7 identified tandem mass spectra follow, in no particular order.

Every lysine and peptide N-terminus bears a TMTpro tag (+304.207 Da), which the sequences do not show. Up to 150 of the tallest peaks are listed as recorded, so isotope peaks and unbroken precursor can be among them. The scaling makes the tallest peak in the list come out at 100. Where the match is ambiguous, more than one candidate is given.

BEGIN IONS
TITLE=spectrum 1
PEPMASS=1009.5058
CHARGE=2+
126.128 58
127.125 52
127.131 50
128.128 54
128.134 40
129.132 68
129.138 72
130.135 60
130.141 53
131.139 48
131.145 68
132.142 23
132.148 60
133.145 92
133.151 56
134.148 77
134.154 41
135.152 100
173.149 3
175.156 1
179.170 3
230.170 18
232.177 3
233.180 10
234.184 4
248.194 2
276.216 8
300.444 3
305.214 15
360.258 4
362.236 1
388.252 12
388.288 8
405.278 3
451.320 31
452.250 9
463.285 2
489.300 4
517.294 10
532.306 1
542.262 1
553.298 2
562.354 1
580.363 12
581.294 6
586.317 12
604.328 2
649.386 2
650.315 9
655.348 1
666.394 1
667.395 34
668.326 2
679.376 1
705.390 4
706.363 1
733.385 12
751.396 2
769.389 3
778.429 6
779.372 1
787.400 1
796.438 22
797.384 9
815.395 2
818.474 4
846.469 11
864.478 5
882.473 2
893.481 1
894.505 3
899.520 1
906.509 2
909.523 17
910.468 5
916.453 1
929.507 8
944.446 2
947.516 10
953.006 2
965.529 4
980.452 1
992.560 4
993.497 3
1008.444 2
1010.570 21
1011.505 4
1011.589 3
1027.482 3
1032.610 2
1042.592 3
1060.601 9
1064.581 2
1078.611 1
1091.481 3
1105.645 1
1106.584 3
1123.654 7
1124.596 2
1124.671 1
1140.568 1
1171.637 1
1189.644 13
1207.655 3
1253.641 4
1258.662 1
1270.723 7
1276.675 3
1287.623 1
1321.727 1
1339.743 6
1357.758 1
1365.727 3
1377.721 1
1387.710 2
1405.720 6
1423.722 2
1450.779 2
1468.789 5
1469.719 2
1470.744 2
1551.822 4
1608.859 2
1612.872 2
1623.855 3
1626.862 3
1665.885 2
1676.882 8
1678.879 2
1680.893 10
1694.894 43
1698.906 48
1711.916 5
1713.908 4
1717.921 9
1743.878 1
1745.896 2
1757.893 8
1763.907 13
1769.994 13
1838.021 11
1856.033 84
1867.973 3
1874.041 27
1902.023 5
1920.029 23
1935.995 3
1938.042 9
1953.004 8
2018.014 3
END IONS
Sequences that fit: {"M(ox)ES(ph)FLTLESEK": 0.99}
Peak labels: y1 = 451.32 | y2 = 580.36 | y3 = 667.40 | y4 = 796.44 | y5 = 909.52 | y7 = 1123.65 | y8 = 1270.72 | b1 = 452.25 | b2 = 581.29 | y2-18 = 562.35 | y3-18 = 649.39 | y4-18 = 778.43 | y6-18 = 992.56 | y7-18 = 1105.65 | y9-98 = 1339.74 | y10-98 = 1468.79 | b2-64 = 517.29 | b3-98 = 650.32 | b4-98 = 797.38 | b5-98 = 910.47 | b5-64 = 944.45 | b6-18 = 1091.48 | b7-98 = 1124.60 | b8-98 = 1253.64 | b8-64 = 1287.62 | b10-98 = 1469.72 | a2 = 553.30 | precursor = 2018.01 | whole tag = 305.21 | reporter = 126.13 | reporter = 127.13 | reporter = 127.13 | reporter = 128.13 | reporter = 128.13 | reporter = 129.13 | reporter = 129.14 | reporter = 130.14 | reporter = 130.14 | reporter = 131.14 | reporter = 131.15 | reporter = 132.14 | reporter = 132.15 | reporter = 133.15 | reporter = 133.15 | reporter = 134.15 | reporter = 134.15 | reporter = 135.15

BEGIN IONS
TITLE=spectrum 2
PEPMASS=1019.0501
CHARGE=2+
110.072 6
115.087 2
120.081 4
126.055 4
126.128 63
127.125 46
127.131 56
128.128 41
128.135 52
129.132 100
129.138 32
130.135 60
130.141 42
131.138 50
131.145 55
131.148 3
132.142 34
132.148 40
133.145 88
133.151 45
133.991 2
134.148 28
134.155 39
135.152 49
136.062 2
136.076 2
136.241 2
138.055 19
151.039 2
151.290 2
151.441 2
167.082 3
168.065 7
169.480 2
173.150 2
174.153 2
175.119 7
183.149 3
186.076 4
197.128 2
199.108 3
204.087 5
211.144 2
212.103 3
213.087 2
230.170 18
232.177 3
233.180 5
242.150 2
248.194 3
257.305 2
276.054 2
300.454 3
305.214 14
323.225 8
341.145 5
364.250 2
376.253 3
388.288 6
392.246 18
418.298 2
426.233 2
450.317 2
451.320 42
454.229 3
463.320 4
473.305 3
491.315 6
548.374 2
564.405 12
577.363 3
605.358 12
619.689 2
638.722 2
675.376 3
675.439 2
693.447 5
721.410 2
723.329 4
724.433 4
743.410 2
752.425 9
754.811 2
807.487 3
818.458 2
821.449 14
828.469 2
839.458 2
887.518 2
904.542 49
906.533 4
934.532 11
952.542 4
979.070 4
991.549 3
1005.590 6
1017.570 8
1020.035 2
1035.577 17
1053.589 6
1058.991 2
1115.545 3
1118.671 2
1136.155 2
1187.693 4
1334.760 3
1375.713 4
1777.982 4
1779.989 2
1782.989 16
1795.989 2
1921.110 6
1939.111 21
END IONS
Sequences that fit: {"SVNFS(ph)LTPNEIK": 0.95}
Peak labels: y1 = 451.32 | y2 = 564.41 | y3 = 693.45 | y4 = 807.49 | y5 = 904.54 | y6 = 1005.59 | y7 = 1118.67 | b1 = 392.25 | b2 = 491.32 | b3 = 605.36 | b4 = 752.43 | y3-18 = 675.44 | y5-17 = 887.52 | y8-98 = 1187.69 | y9-98 = 1334.76 | b2-18 = 473.31 | b5-98 = 821.45 | b6-98 = 934.53 | b7-98 = 1035.58 | b7-18 = 1115.55 | b10-98 = 1375.71 | a1 = 364.25 | a2 = 463.32 | a3 = 577.36 | a4 = 724.43 | int(TP) = 199.11 | int(PN) = 212.10 | int(PNE) = 341.15 | int(LTPN) = 426.23 | int(PNEI) = 454.23 | imm F = 120.08 | whole tag = 305.21 | reporter = 126.13 | reporter = 127.13 | reporter = 127.13 | reporter = 128.13 | reporter = 128.14 | reporter = 129.13 | reporter = 129.14 | reporter = 130.14 | reporter = 130.14 | reporter = 131.14 | reporter = 131.15 | reporter = 131.15 | reporter = 132.14 | reporter = 132.15 | reporter = 133.15 | reporter = 133.15 | reporter = 134.15 | reporter = 134.16 | reporter = 135.15

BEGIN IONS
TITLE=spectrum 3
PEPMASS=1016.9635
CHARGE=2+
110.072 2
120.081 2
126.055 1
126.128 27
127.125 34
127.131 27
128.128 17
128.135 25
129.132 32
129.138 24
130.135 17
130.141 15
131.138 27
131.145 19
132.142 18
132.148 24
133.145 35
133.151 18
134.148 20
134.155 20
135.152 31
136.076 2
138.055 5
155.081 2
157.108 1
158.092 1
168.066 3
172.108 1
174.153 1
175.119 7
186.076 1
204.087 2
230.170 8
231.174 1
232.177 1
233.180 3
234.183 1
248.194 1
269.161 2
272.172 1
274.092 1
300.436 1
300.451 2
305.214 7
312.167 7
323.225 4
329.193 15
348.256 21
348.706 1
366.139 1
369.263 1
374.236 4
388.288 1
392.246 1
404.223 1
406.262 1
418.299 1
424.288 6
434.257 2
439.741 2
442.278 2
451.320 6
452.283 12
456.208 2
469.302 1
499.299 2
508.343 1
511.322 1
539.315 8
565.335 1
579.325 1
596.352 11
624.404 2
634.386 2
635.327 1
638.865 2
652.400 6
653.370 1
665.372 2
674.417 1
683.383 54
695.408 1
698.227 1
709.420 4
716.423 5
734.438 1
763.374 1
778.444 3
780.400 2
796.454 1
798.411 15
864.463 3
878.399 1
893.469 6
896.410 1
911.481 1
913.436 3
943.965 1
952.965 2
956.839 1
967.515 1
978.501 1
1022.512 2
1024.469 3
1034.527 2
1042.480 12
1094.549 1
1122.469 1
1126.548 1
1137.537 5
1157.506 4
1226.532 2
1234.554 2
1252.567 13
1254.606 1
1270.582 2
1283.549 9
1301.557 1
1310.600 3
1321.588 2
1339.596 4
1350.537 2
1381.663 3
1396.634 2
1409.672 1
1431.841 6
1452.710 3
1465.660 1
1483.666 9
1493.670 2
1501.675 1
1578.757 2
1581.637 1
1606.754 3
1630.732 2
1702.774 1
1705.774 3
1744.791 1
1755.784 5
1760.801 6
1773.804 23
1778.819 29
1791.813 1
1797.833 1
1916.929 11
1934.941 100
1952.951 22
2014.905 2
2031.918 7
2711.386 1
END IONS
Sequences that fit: {"FSIGS(ph)DEDDSPGLPGR": 0.99}
Peak labels: y1 = 175.12 | y3 = 329.19 | y4 = 442.28 | y5 = 499.30 | y6 = 596.35 | y7 = 683.38 | y8 = 798.41 | y9 = 913.44 | y10 = 1042.48 | y11 = 1157.51 | y15 = 1581.64 | b1 = 452.28 | b2 = 539.32 | b3 = 652.40 | b4 = 709.42 | b9 = 1350.54 | y1-18 = 157.11 | y1-17 = 158.09 | y3-17 = 312.17 | y6-17 = 579.33 | y7-18 = 665.37 | y8-18 = 780.40 | y9-17 = 896.41 | y10-18 = 1024.47 | y12-98 = 1226.53 | y13-98 = 1283.55 | y14-98 = 1396.63 | y15-98 = 1483.67 | b3-18 = 634.39 | b5-98 = 778.44 | b6-98 = 893.47 | b7-98 = 1022.51 | b8-98 = 1137.54 | b9-98 = 1252.57 | b10-98 = 1339.60 | b12-98 = 1493.67 | b13-98 = 1606.75 | a1 = 424.29 | a2 = 511.32 | a3 = 624.40 | int(PG) = 155.08 | imm F = 120.08 | whole tag = 305.21 | reporter = 126.13 | reporter = 127.13 | reporter = 127.13 | reporter = 128.13 | reporter = 128.14 | reporter = 129.13 | reporter = 129.14 | reporter = 130.14 | reporter = 130.14 | reporter = 131.14 | reporter = 131.15 | reporter = 132.14 | reporter = 132.15 | reporter = 133.15 | reporter = 133.15 | reporter = 134.15 | reporter = 134.16 | reporter = 135.15

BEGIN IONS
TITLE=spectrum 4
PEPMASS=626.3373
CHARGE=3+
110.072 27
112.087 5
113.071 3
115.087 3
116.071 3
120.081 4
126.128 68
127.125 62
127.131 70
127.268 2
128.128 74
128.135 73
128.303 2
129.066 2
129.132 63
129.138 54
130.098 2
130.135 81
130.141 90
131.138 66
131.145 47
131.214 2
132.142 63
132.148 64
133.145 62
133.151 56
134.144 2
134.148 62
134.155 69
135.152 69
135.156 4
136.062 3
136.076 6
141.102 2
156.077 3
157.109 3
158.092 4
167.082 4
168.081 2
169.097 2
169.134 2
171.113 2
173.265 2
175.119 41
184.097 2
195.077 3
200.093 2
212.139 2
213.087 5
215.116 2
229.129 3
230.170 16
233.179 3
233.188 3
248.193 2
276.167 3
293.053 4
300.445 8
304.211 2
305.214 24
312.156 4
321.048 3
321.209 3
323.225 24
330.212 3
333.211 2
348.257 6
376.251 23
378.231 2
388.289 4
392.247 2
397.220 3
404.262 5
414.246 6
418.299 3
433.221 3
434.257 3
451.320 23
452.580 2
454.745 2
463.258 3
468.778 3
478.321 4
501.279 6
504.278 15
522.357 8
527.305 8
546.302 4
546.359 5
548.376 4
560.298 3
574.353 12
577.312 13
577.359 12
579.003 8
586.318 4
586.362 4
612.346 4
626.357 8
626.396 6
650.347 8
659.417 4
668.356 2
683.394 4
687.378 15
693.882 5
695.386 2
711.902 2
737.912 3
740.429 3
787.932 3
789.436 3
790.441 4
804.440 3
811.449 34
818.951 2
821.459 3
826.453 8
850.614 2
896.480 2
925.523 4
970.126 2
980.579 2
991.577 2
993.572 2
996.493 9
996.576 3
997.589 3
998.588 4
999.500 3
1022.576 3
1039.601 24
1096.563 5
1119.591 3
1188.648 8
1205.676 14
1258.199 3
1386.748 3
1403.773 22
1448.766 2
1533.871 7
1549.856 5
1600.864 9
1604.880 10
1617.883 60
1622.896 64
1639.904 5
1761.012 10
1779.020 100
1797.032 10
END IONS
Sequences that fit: {"APTPS(ph)PVRSVSPAAR": 0.95}
Peak labels: y1 = 175.12 | y4 = 414.25 | y5 = 501.28 | y7 = 687.38 | y10 = 1039.60 | b1 = 376.25 | b3 = 574.35 | y1-18 = 157.11 | y1-17 = 158.09 | y2-17 = 229.13 | y4-17 = 397.22 | y8-17 = 826.45 | y9-17 = 925.52 | y10-17 = 1022.58 | y12-98 = 1205.68 | y14-98 = 1403.77 | b5-98 = 740.43 | b11-98^2+ = 683.39 | b13-98 = 1533.87 | a1 = 348.26 | a3 = 546.36 | imm R-17 = 112.09 | whole tag = 305.21 | reporter = 126.13 | reporter = 127.13 | reporter = 127.13 | reporter = 128.13 | reporter = 128.14 | reporter = 129.13 | reporter = 129.14 | reporter = 130.14 | reporter = 130.14 | reporter = 131.14 | reporter = 131.15 | reporter = 132.14 | reporter = 132.15 | reporter = 133.15 | reporter = 133.15 | reporter = 134.14 | reporter = 134.15 | reporter = 134.16 | reporter = 135.15 | reporter = 135.16

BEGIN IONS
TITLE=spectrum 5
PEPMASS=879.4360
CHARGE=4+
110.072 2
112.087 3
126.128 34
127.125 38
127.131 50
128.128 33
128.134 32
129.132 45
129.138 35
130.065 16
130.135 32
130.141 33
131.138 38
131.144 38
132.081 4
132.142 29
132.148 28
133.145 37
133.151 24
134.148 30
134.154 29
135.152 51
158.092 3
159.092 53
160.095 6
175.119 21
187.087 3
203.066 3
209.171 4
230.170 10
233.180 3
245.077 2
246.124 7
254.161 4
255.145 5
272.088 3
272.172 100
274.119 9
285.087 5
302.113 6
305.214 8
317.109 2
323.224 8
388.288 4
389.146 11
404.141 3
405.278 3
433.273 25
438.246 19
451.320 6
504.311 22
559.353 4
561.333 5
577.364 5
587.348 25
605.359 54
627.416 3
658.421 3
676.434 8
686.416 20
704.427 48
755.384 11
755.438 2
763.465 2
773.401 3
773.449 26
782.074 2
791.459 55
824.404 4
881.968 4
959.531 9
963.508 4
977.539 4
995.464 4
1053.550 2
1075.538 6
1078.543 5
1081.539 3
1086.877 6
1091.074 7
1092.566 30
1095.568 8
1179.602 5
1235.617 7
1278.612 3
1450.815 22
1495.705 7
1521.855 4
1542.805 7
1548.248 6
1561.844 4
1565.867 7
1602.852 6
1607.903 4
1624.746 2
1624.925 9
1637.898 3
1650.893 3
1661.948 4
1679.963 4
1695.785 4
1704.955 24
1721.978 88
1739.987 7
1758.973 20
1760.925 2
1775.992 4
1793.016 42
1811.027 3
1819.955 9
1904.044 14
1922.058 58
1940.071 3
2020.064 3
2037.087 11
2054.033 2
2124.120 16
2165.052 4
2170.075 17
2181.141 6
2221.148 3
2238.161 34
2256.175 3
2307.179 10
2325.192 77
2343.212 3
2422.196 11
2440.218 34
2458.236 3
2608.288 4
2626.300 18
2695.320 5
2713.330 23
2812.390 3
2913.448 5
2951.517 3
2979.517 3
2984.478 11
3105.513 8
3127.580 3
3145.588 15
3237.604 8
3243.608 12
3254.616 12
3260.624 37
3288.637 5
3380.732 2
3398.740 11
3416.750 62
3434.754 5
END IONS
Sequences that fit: {"QATVSWDSGGSDEAPPKPSRPGYPS(ph)PR": 0.98}
Peak labels: y1 = 175.12 | y2 = 272.17 | y13 = 1819.96 | b1 = 433.27 | b2 = 504.31 | b3 = 605.36 | b4 = 704.43 | b5 = 791.46 | b6 = 977.54 | b7 = 1092.57 | b8 = 1179.60 | b12 = 1495.71 | b13 = 1624.75 | b14 = 1695.79 | b23 = 2979.52 | y1-17 = 158.09 | y2-18 = 254.16 | y2-17 = 255.15 | y4-98 = 438.25 | y7-98 = 755.38 | y10-98 = 1095.57 | y12-98 = 1624.93 | y13-98 = 1721.98 | y14-98 = 1793.02 | y15-98 = 1922.06 | y16-98 = 2037.09 | y17-98 = 2124.12 | y18-98 = 2181.14 | y18-98^2+ = 1091.07 | y19-98 = 2238.16 | y20-98 = 2325.19 | y21-98 = 2440.22 | y22-98 = 2626.30 | y23-98 = 2713.33 | y24-98 = 2812.39 | y25-98 = 2913.45 | y26-98 = 2984.48 | b3-18 = 587.35 | b4-18 = 686.42 | b5-18 = 773.45 | b6-18 = 959.53 | b7-17 = 1075.54 | b25-98 = 3145.59 | a1 = 405.28 | a3 = 577.36 | a4 = 676.43 | a5 = 763.47 | a23 = 2951.52 | int(DS) = 203.07 | int(DE) = 245.08 | int(SW-28) = 246.12 | int(SW) = 274.12 | int(WD) = 302.11 | int(DSGG) = 317.11 | int(SWD) = 389.15 | int(PPK) = 627.42 | imm R-17 = 112.09 | imm W = 159.09 | whole tag = 305.21 | reporter = 126.13 | reporter = 127.13 | reporter = 127.13 | reporter = 128.13 | reporter = 128.13 | reporter = 129.13 | reporter = 129.14 | reporter = 130.14 | reporter = 130.14 | reporter = 131.14 | reporter = 131.14 | reporter = 132.14 | reporter = 132.15 | reporter = 133.15 | reporter = 133.15 | reporter = 134.15 | reporter = 134.15 | reporter = 135.15 | imm W isotope = 160.10

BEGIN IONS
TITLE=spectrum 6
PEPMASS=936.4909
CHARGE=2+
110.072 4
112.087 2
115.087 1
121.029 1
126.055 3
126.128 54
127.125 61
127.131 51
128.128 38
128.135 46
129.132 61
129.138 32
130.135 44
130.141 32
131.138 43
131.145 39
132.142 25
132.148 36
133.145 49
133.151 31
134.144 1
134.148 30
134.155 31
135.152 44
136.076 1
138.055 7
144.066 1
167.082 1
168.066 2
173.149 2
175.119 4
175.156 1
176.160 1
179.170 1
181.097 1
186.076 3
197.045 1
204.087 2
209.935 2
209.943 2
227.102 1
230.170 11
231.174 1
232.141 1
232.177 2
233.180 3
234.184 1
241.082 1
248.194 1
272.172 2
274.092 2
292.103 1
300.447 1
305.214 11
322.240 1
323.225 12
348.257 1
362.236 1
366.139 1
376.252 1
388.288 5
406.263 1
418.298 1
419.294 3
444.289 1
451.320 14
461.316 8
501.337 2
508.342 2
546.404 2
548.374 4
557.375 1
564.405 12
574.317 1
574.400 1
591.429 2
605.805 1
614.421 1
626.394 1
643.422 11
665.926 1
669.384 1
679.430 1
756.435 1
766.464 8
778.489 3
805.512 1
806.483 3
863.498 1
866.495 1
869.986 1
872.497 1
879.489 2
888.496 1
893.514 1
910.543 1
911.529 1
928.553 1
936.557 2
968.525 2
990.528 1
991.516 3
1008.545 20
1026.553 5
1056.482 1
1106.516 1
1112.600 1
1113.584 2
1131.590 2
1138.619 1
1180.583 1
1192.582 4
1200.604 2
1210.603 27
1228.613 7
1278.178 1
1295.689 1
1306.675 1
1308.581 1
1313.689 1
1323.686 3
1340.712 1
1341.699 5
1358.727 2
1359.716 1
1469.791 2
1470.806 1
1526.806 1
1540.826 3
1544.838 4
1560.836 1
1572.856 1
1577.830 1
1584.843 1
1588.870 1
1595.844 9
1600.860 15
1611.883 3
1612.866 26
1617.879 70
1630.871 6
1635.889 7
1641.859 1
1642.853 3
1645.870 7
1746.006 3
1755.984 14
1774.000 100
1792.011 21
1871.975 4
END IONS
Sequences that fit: {"RLS(ph)YSDSDLK": 0.98}
Peak labels: y1 = 451.32 | y2 = 564.41 | y3 = 679.43 | y4 = 766.46 | y6 = 968.53 | y7 = 1131.59 | b1 = 461.32 | b2 = 574.40 | b6 = 1106.52 | b8 = 1308.58 | y7-18 = 1113.58 | y8-98 = 1200.60 | y9-98 = 1313.69 | b2-17 = 557.38 | b3-98 = 643.42 | b4-98 = 806.48 | b5-98 = 893.51 | b6-98 = 1008.55 | b8-98 = 1210.60 | b8-98^2+ = 605.81 | b9-98 = 1323.69 | a2 = 546.40 | precursor = 1871.98 | imm R-17 = 112.09 | imm Y = 136.08 | whole tag = 305.21 | reporter = 126.13 | reporter = 127.13 | reporter = 127.13 | reporter = 128.13 | reporter = 128.14 | reporter = 129.13 | reporter = 129.14 | reporter = 130.14 | reporter = 130.14 | reporter = 131.14 | reporter = 131.15 | reporter = 132.14 | reporter = 132.15 | reporter = 133.15 | reporter = 133.15 | reporter = 134.14 | reporter = 134.15 | reporter = 134.16 | reporter = 135.15

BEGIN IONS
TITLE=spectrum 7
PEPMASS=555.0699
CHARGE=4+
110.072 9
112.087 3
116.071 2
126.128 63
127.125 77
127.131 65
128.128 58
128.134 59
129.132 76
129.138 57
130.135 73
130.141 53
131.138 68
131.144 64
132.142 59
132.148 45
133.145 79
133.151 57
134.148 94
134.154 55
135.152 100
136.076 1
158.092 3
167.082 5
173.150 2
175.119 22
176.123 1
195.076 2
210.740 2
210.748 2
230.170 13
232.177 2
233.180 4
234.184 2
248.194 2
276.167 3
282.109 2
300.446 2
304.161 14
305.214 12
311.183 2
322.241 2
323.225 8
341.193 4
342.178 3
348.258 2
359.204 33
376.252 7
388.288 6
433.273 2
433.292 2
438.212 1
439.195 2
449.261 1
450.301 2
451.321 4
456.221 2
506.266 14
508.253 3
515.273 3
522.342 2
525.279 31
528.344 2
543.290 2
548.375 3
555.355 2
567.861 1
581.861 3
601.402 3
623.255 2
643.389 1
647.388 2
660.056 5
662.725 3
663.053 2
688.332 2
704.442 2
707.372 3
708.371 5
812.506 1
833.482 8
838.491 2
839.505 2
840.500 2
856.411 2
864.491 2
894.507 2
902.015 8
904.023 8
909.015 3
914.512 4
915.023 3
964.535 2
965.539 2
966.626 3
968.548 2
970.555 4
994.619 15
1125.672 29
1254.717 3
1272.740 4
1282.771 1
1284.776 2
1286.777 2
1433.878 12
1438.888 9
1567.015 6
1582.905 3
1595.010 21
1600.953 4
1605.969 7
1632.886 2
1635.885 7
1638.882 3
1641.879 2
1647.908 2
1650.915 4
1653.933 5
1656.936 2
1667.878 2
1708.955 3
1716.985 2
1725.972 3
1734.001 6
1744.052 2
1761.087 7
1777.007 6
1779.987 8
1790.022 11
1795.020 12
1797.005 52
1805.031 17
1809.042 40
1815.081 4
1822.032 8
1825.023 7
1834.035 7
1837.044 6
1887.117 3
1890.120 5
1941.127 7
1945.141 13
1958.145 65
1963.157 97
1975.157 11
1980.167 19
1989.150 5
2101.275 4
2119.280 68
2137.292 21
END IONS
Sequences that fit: {"AGKEPAKPS(ph)PSR": 0.99}
Peak labels: y1 = 175.12 | y3 = 359.20 | y5 = 623.26 | b1 = 376.25 | b2 = 433.27 | b3^2+ = 433.29 | b4 = 994.62 | b6^2+ = 581.86 | b7 = 1595.01 | y1-17 = 158.09 | y3-18 = 341.19 | y3-17 = 342.18 | y5-98 = 525.28 | y8-98 = 1125.67 | y9-98 = 1254.72 | b9-98 = 1761.09 | a1 = 348.26 | a4 = 966.63 | a7 = 1567.02 | int(PAK) = 601.40 | imm R-17 = 112.09 | whole tag = 305.21 | reporter = 126.13 | reporter = 127.13 | reporter = 127.13 | reporter = 128.13 | reporter = 128.13 | reporter = 129.13 | reporter = 129.14 | reporter = 130.14 | reporter = 130.14 | reporter = 131.14 | reporter = 131.14 | reporter = 132.14 | reporter = 132.15 | reporter = 133.15 | reporter = 133.15 | reporter = 134.15 | reporter = 134.15 | reporter = 135.15 | y1 isotope = 176.12

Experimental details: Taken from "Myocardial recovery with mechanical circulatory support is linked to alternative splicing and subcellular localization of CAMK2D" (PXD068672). Species sampled: Homo sapiens. The study looks for molecular signatures of myocardial recovery after left ventricular assist device (LVAD) support in heart failure. Paired pre- and post-LVAD left ventricular samples from responders and non-responders, plus non-failing control hearts, were profiled by TMTpro quantitative proteomics and phosphoproteomics. Proteins were subjected to digestion with trypsin. Note that the instrument was Q Exactive HF-X. These are deconvoluted peaks, so an ion of higher charge, the precursor included, can appear at its 1+ m/z.